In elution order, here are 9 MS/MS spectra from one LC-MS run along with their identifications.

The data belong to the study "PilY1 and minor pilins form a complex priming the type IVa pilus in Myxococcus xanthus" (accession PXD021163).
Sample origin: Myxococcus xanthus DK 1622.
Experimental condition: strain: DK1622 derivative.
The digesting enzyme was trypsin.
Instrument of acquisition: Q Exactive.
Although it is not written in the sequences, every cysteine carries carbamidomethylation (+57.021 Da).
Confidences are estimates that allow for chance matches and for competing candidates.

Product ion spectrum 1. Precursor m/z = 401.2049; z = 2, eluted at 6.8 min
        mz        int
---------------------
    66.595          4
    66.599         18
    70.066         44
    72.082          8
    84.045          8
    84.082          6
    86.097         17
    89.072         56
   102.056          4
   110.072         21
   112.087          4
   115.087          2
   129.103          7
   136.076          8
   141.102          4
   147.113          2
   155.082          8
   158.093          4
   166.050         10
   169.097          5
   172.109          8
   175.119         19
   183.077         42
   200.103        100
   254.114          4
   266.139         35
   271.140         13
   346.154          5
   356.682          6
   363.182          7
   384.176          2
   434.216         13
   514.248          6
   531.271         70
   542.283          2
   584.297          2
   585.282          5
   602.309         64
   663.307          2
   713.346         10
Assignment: AQAPAGMR
Certainty: high
Molecular formula: C32H56N12O10S | Mass error: -1.3 ppm | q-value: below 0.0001 | Protein match: 28 kDa outer membrane protein (MXAN_7203, Q1CWA7)
Annotation:
m/z 175.12: y1+
m/z 363.18: y3+
m/z 434.22: y4+
m/z 531.27: y5+
m/z 266.14: y5++
m/z 602.31: y6+
m/z 200.10: b2+
m/z 271.14: b3+
m/z 158.09: y1-NH3+
m/z 346.15: y3-NH3+
m/z 514.25: y5-NH3+
m/z 585.28: y6-NH3+
m/z 713.35: y7-NH3+
m/z 183.08: b2-NH3+
m/z 254.11: b3-NH3+
m/z 172.11: a2+
m/z 141.10: internal-AP-CO
m/z 169.10: internal-AP
m/z 70.07: Imm-P
m/z 84.05: Imm-Q-NH3
m/z 112.09: Imm-R-NH3

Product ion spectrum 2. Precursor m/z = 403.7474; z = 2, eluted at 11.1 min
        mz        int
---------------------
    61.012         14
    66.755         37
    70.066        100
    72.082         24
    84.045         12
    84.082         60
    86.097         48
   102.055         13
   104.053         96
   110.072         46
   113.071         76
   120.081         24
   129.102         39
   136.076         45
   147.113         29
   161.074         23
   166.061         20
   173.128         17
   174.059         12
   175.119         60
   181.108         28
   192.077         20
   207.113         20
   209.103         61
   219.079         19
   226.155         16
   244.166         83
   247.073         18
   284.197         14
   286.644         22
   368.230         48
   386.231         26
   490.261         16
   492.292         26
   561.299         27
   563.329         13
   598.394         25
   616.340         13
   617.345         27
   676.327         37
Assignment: AHGLLAPK
Certainty: high
Molecular formula: C37H63N11O9 | Mass error: -1.0 ppm | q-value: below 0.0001 | Protein match: Superoxide dismutase [Cu-Zn] (sodC, Q1D024)
Annotation:
m/z 147.11: y1+
m/z 244.17: y2+
m/z 598.39: y6+
m/z 368.23: y7++
m/z 209.10: b2+
m/z 492.29: b5+
m/z 563.33: b6+
m/z 129.10: y1-H2O+
m/z 226.16: y2-H2O+
m/z 181.11: a2+
m/z 284.20: internal-GLL
m/z 70.07: Imm-P
m/z 84.08: Imm-K-NH3
m/z 86.10: Imm-L/I
m/z 110.07: Imm-H

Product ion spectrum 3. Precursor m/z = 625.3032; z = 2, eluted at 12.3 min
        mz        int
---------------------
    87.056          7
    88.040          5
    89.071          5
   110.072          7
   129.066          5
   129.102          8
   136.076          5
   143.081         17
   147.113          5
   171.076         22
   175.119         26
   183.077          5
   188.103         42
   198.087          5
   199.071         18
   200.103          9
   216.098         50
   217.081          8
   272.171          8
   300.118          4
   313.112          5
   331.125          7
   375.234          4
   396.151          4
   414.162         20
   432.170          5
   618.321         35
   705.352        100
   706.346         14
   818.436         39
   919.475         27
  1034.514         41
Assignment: NTDTLSGGETVR
Certainty: high
Molecular formula: C49H84N16O22 | Mass error: -2.2 ppm | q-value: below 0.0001 | Protein match: Probable ATP-binding protein YbiT (MXAN_4586, Q1D3L9)
Annotation:
m/z 175.12: y1+
m/z 375.23: y3+
m/z 618.32: y6+
m/z 705.35: y7+
m/z 818.44: y8+
m/z 919.48: y9+
m/z 1034.51: y10+
m/z 216.10: b2+
m/z 331.13: b3+
m/z 432.17: b4+
m/z 198.09: b2-H2O+
m/z 199.07: b2-NH3+
m/z 313.11: b3-H2O+
m/z 414.16: b4-H2O+
m/z 87.06: a1+
m/z 188.10: a2+
m/z 217.08: internal-TD
m/z 88.04: Imm-D

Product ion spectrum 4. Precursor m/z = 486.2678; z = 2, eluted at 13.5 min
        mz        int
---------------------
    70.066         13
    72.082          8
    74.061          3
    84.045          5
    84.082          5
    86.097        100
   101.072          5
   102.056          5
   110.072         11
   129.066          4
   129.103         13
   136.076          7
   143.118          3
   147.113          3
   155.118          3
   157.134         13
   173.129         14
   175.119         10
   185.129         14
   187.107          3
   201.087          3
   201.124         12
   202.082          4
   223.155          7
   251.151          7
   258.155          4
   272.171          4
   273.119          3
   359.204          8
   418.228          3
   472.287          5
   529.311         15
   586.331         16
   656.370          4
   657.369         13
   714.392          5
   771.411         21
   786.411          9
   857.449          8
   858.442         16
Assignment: LSGGAGGPSLR
Certainty: high
Molecular formula: C40H70N14O14 | Mass error: +1.5 ppm | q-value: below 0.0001 | Protein match: Lipoprotein (MXAN_2215, Q1DA87)
Annotation:
m/z 175.12: y1+
m/z 472.29: y4+
m/z 529.31: y5+
m/z 586.33: y6+
m/z 657.37: y7+
m/z 714.39: y8+
m/z 771.41: y9+
m/z 858.44: y10+
m/z 201.12: b2+
m/z 173.13: a2+
m/z 101.07: internal-GA-CO
m/z 129.07: internal-GA
m/z 202.08: internal-SGG
m/z 273.12: internal-SGGA
m/z 70.07: Imm-P
m/z 86.10: Imm-L/I

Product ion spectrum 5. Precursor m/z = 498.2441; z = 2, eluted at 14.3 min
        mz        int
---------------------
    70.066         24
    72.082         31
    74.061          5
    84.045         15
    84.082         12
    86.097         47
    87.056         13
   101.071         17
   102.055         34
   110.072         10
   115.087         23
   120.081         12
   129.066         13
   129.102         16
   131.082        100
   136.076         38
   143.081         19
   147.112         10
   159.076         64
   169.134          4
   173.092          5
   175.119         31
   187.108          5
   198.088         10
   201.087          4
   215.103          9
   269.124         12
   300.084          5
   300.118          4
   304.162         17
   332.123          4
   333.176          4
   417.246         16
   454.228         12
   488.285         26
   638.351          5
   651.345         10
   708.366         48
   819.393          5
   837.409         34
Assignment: SAEGYAIER
Certainty: high
Molecular formula: C42H66N12O16 | Mass error: +1.7 ppm | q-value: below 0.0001 | Protein match: Protein HflK (hflK, Q1D7J9)
Annotation:
m/z 175.12: y1+
m/z 304.16: y2+
m/z 417.25: y3+
m/z 488.29: y4+
m/z 651.35: y5+
m/z 708.37: y6+
m/z 837.41: y7+
m/z 159.08: b2+
m/z 819.39: y7-H2O+
m/z 131.08: a2+
m/z 173.09: internal-AE-CO
m/z 201.09: internal-AE
m/z 84.05: Imm-E-H2O
m/z 86.10: Imm-L/I
m/z 102.06: Imm-E
m/z 136.08: Imm-Y

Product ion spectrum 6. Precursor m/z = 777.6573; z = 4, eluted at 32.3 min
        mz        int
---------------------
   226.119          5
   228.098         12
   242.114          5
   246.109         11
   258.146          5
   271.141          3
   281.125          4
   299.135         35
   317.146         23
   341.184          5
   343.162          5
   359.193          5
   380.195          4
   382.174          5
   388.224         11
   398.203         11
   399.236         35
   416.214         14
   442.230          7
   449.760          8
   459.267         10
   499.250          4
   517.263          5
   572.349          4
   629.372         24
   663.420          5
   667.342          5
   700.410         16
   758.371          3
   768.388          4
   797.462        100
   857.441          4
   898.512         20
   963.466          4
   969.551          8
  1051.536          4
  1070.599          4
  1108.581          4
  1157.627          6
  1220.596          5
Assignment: SASAVTGTTVISQGHPVQTQSTATPAGLAVNR
Certainty: fairly high
Molecular formula: C130H219N41O47 | Mass error: -0.2 ppm | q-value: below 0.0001 | Protein match: Lipoprotein (MXAN_7199, Q1CWB1)
Annotation:
m/z 459.27: y4+
m/z 572.35: y5+
m/z 629.37: y6+
m/z 700.41: y7+
m/z 797.46: y8+
m/z 399.24: y8++
m/z 898.51: y9+
m/z 449.76: y9++
m/z 969.55: y10+
m/z 1070.60: y11+
m/z 1157.63: y12+
m/z 246.11: b3+
m/z 317.15: b4+
m/z 416.21: b5+
m/z 517.26: b6+
m/z 1051.54: y21-H2O++
m/z 1108.58: y22-NH3++
m/z 228.10: b3-H2O+
m/z 299.14: b4-H2O+
m/z 398.20: b5-H2O+
m/z 499.25: b6-H2O+
m/z 758.37: b9-H2O+
m/z 857.44: b10-H2O+
m/z 226.12: internal-PAG
m/z 258.15: internal-SAV
m/z 341.18: internal-ATPA
m/z 359.19: internal-SAVT

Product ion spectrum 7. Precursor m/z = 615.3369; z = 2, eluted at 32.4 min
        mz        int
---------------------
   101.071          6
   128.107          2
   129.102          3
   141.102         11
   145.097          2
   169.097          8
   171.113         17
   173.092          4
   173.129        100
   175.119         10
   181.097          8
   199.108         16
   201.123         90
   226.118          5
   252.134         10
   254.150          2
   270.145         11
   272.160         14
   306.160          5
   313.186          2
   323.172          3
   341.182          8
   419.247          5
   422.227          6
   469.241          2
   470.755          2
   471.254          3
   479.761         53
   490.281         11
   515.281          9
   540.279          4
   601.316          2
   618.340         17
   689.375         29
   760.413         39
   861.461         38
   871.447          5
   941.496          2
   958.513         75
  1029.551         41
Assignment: TVAPTAAQALMR
Certainty: high
Molecular formula: C52H92N16O16S | Mass error: -0.4 ppm | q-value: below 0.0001 | Protein match: Lipoprotein (MXAN_7039, Q1CWS1)
Annotation:
m/z 175.12: y1+
m/z 306.16: y2+
m/z 419.25: y3+
m/z 490.28: y4+
m/z 618.34: y5+
m/z 689.38: y6+
m/z 760.41: y7+
m/z 861.46: y8+
m/z 958.51: y9+
m/z 479.76: y9++
m/z 1029.55: y10+
m/z 515.28: y10++
m/z 201.12: b2+
m/z 272.16: b3+
m/z 601.32: y5-NH3+
m/z 422.23: y8-H2O++
m/z 941.50: y9-NH3+
m/z 470.76: y9-H2O++
m/z 254.15: b3-H2O+
m/z 173.13: a2+
m/z 141.10: internal-AP-CO
m/z 145.10: internal-TA-CO
m/z 169.10: internal-AP
m/z 171.11: internal-VA
m/z 173.09: internal-TA
m/z 181.10: internal-PT-H2O
m/z 199.11: internal-PT
m/z 252.13: internal-APT-H2O
m/z 270.15: internal-APT
m/z 313.19: internal-QAL
m/z 341.18: internal-APTA
m/z 469.24: internal-PTAAQ
m/z 540.28: internal-PTAAQA
m/z 101.07: Imm-Q

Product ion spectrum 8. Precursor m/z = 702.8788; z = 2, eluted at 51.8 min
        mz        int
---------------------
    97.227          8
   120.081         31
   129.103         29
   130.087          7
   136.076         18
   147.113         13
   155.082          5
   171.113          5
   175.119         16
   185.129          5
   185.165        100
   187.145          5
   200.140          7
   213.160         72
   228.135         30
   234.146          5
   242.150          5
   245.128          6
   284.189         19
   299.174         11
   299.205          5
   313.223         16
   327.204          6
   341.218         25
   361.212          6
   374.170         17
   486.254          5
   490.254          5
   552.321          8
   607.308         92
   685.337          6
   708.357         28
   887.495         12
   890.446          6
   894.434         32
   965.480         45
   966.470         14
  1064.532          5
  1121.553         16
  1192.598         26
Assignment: VLAGVAWTPFESK
Certainty: high
Molecular formula: C67H101N15O18 | Mass error: -1.3 ppm | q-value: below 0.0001 | Protein match: OmpA domain protein (MXAN_4254, Q1D4J4)
Annotation:
m/z 147.11: y1+
m/z 234.15: y2+
m/z 607.31: y5+
m/z 708.36: y6+
m/z 894.43: y7+
m/z 965.48: y8+
m/z 1064.53: y9+
m/z 1121.55: y10+
m/z 1192.60: y11+
m/z 213.16: b2+
m/z 341.22: b4+
m/z 129.10: y1-H2O+
m/z 130.09: y1-NH3+
m/z 185.17: a2+
m/z 313.22: a4+
m/z 171.11: internal-VA
m/z 185.13: internal-LA
m/z 228.14: internal-AGV
m/z 242.15: internal-LAG
m/z 245.13: internal-PF
m/z 299.17: internal-AGVA
m/z 374.17: internal-PFE
m/z 120.08: Imm-F

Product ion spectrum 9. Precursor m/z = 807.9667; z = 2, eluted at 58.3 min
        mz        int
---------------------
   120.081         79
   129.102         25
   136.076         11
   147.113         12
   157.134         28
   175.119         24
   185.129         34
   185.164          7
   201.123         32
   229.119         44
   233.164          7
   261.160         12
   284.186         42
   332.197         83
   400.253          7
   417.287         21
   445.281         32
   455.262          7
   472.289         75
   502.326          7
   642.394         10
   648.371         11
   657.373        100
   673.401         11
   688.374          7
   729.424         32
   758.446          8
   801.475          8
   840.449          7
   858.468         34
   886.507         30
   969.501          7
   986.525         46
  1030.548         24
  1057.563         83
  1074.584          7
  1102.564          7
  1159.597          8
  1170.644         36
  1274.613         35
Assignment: ALFLLAQESGLPVTR
Certainty: high
Molecular formula: C74H123N19O21 | Mass error: +2.9 ppm | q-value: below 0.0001 | Protein match: DUF4350 domain-containing protein (MXAN_2476, Q1D9H7)
Annotation:
m/z 175.12: y1+
m/z 472.29: y4+
m/z 642.39: y6+
m/z 729.42: y7+
m/z 858.47: y8+
m/z 986.53: y9+
m/z 1057.56: y10+
m/z 1170.64: y11+
m/z 185.13: b2+
m/z 332.20: b3+
m/z 445.28: b4+
m/z 886.51: b8+
m/z 1030.55: b10+
m/z 455.26: y4-NH3+
m/z 840.45: y8-H2O+
m/z 969.50: y9-NH3+
m/z 157.13: a2+
m/z 417.29: a4+
m/z 201.12: internal-VT
m/z 233.16: internal-LF-CO
m/z 261.16: internal-LF
m/z 120.08: Imm-F